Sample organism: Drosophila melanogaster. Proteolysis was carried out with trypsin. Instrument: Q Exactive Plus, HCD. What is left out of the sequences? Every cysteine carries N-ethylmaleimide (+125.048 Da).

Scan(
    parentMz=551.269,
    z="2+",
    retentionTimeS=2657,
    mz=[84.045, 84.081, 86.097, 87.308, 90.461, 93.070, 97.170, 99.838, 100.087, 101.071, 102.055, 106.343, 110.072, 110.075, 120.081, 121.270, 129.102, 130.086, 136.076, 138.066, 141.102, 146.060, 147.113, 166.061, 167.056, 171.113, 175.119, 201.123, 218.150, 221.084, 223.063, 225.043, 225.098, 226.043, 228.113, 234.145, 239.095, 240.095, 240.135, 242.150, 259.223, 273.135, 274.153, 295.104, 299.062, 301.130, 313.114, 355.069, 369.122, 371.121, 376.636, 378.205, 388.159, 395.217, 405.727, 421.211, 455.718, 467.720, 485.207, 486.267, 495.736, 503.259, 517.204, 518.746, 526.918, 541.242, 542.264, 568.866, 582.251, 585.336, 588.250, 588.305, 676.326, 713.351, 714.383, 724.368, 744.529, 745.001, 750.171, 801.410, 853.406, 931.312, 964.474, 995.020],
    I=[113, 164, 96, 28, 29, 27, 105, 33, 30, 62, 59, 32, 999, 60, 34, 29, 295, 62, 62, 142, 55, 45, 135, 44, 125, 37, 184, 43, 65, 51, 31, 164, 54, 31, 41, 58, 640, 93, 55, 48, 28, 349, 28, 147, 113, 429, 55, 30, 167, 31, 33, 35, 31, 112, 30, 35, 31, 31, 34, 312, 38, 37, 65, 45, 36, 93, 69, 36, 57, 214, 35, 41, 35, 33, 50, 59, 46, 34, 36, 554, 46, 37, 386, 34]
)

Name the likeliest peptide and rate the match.
HYSEPLAER - firm, 99%

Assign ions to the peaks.
y1 at 175.119; y5 at 585.336; y6 at 714.383; y7 at 801.410; y8 at 964.474; b2 at 301.130; b3 at 388.159; b4 at 517.204; a2 at 273.135; p-H2O++ at 542.264; E-H2O immonium at 84.045; L/I immonium at 86.097; E immonium at 102.055; H immonium at 110.072; Y immonium at 136.076